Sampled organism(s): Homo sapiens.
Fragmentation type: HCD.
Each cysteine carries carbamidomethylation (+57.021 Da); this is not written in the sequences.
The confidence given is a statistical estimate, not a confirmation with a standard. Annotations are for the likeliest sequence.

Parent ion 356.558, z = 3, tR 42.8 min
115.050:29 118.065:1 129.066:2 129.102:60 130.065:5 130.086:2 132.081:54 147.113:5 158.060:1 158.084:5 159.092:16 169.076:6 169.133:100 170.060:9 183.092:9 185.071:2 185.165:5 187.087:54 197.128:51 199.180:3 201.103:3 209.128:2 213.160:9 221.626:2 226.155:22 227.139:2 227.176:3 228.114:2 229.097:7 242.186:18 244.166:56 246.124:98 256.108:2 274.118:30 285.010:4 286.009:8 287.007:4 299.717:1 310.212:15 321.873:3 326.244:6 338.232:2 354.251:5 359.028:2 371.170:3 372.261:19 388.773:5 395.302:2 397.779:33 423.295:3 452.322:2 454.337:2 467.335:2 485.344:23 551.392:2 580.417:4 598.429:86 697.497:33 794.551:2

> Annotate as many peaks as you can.
y1-H2O 129.102; y1-NH3 130.086; y1 147.113; immonium W 159.092; internal-PV-CO 169.133; internal-VI-CO 185.165; internal-PV 197.128; internal-IL-CO 199.180; internal-VI 213.160; y2-H2O 226.155; y2-NH3 227.139; internal-IL 227.176; internal-LK 242.186; y2 244.166; a2 246.124; b2-H2O 256.108; b2 274.118; y5^2 299.717; internal-PVI 310.212; internal-VIL 326.244; y3-H2O 354.251; b3 371.170; y3 372.261; y7^2 397.779; internal-PVIL 423.295; internal-ILKP 452.322; internal-VILK 454.337; y4-H2O 467.335; y4 485.344; internal-PVILK 551.392; y5 598.429; y6 697.497; y7 794.551

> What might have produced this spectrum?
SWPVILKPK (confidence 99%)

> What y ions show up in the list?
y1, y2, y3, y4, y5, y6 and y7.